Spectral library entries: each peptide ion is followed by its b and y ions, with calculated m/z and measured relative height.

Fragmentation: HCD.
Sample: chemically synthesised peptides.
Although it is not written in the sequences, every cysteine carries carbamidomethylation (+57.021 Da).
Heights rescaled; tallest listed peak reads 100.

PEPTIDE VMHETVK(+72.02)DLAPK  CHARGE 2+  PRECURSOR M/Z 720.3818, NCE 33
147.113 31 y1
244.166 100 y2
315.203 16 y3
368.175 33 b3
428.287 14 y4
497.218 13 b4
543.314 6 y5
598.265 12 b5
605.327 47 y10 2+
670.848 6 y11 2+
697.334 8 b6
743.430 7 y6
842.498 9 y7
897.450 8 b7
943.546 30 y8
1012.477 31 b8
1072.589 24 y9
1125.561 16 b9
1196.598 9 b10
1209.647 6 y10

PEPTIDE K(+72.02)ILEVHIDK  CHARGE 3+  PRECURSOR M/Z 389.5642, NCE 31
147.113 55 y1
256.645 48 y4 2+
262.140 40 y2
306.179 58 y5 2+
314.207 45 b2
370.701 3 y6 2+
375.224 71 y3
396.734 18 b6 2+
427.243 85 y7 2+
427.292 29 b3
453.276 2 b7 2+
483.785 6 y8 2+
512.283 51 y4
556.334 26 b4
611.351 91 y5
655.403 3 b5
740.394 100 y6
853.478 21 y7

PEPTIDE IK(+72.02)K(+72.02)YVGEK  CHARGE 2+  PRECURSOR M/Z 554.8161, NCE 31
147.113 49 y1
276.155 12 y2
298.158 5 y5 2+
314.207 41 b2
333.177 32 y3
432.245 32 y4
498.274 44 y7 2+
514.324 11 b3
595.309 38 y5
677.387 11 b4
795.425 100 y6
833.477 4 b6
962.519 1 b7
995.541 49 y7